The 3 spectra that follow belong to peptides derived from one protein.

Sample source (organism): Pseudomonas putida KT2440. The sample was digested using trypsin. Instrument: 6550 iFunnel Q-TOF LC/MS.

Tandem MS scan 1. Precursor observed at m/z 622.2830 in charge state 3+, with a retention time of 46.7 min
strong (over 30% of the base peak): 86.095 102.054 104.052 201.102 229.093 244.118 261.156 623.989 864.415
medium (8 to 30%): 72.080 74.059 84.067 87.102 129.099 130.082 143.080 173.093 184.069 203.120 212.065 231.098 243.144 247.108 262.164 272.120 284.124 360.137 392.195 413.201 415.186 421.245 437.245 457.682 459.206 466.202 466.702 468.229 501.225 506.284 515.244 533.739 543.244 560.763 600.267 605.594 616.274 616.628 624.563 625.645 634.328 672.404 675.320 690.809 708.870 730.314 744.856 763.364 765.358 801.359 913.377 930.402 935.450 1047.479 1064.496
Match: NNMVEAAAEATEELMNK
Certainty: high, 99%
Peaks accounted for: 102.054: immonium E, 86.095: immonium L/I, 229.093: b2, 864.415: y7, 201.102: a2, 104.052: immonium M, 261.156: y2, 935.450: y8, 634.328: y5, 459.206: b4, 801.359: b8, 392.195: y3, 730.314: b7, 173.093: int AT, 763.364: y6, 360.137: b3, 744.856: y14-17^2, 468.229: y8^2, 74.059: y1^2, 1064.496: y9, 212.065: b2-17, 143.080: int AA, 913.377: b9-17, 930.402: b9, 243.144: y2-18, 1047.479: y9-17, 616.274: precursor-18^3, 231.098: int TE, 72.080: immonium V

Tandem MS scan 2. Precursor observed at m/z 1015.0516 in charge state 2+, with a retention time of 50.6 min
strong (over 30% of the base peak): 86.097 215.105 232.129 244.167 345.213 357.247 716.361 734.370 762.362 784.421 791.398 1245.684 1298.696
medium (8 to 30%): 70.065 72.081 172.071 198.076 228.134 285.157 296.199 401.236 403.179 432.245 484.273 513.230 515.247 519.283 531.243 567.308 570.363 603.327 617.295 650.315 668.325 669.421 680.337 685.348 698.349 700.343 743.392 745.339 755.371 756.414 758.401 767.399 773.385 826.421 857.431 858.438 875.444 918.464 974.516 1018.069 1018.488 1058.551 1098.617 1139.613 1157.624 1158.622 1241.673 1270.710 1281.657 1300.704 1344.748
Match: GNITEGLVFSNEVVGGVIPK
Certainty: fairly high, 90%
Peaks accounted for: 244.167: y2, 86.097: immonium L/I, 357.247: y3, 1245.684: y12, 784.421: b8, 172.071: b2, 685.348: b7, 570.363: y6, 515.247: b5, 72.081: immonium V, 1344.748: y13, 1098.617: y11, 767.399: b8-17, 285.157: b3, 668.325: b7-17, 669.421: y7, 70.065: immonium P

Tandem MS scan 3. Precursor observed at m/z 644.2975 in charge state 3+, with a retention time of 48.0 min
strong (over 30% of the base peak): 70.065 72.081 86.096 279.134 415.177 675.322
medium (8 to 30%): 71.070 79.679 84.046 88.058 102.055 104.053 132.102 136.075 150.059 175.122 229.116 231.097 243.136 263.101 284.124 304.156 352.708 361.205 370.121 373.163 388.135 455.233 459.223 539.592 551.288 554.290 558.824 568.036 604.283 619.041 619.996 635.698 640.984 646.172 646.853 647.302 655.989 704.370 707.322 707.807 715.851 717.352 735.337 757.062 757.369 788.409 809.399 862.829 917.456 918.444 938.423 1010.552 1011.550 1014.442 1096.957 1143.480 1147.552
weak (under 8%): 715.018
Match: EEEIPADMVELANEWR
Certainty: high, 99%
Peaks accounted for: 72.081: immonium V, 86.096: immonium L/I, 70.065: immonium P, 675.322: y5, 284.124: int PAD, 102.055: a1, 788.409: y6, 604.283: y4, 370.121: b3-18, 917.456: y7, 715.851: y12^2, 104.053: immonium M, 229.116: int VE, 388.135: b3, 175.122: y1, 1143.480: b10, 707.322: y12-17^2, 361.205: y2, 84.046: immonium E-18, 231.097: a2, 243.136: int EI, 459.223: y7^2, 71.070: immonium P M+1, 1147.552: y9, 1014.442: b9

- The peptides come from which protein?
  Elongation factor G 1 (fusA, Q88QN8).

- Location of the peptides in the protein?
  EEEIPADMVELANEWR (204-219), NNMVEAAAEATEELMNK (220-236), GNITEGLVFSNEVVGGVIPK (540-559).

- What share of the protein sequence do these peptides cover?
  7% coverage, from 53 of 715 residues.